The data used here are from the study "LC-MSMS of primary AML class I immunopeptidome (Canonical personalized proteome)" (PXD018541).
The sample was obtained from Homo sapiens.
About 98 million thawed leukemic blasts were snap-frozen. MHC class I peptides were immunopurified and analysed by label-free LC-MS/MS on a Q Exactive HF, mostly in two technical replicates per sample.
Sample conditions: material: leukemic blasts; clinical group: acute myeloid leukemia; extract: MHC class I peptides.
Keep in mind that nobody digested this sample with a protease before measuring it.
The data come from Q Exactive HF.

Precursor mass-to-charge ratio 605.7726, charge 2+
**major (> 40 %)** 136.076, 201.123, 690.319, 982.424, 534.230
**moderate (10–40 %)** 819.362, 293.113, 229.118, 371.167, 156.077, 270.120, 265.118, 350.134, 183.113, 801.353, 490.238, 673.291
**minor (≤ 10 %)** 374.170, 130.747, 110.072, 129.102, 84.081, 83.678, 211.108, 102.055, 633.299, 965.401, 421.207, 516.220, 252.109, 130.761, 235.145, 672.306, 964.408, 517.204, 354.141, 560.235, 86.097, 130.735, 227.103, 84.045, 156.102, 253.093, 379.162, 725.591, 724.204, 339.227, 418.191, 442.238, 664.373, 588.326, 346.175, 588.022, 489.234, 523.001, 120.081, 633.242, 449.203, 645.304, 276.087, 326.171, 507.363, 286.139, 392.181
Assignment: EVYEGVYTNH
Certainty: 0.99
Precursor mass error: +0.4 ppm; Share of listed intensity explained: 86%; Backbone bonds with an ion: 8 of 9; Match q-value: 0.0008; Protein match: Protein-tyrosine kinase 2-beta (PTK2B, Q14289); Residues: 438-447; Measured neutral mass: 1209.531 Da; Stretches of unproven order: E1-V2
Labelled peaks:
84.045: imm(E-H2O)
102.055: a1
110.072: imm(H)
136.076: imm(Y)
156.077: y1
201.123: a2
211.108: b2-H2O
229.118: b2
252.109: y2-H2O
253.093: y2-NH3
265.118: internal YT
270.120: y2
286.139: internal EGV
293.113: internal YE
350.134: internal YEG
354.141: y3-NH3
371.167: y3
374.170: b3-H2O
379.162: internal YTN
392.181: b3
421.207: internal GVYT
449.203: internal VYEG
516.220: y4-H2O
517.204: y4-NH3
534.230: y4
560.235: b5-H2O
633.299: y5
672.306: y6-H2O
673.291: y6-NH3
690.319: y6
801.353: y7-H2O
819.362: y7
964.408: y8-H2O
965.401: y8-NH3
982.424: y8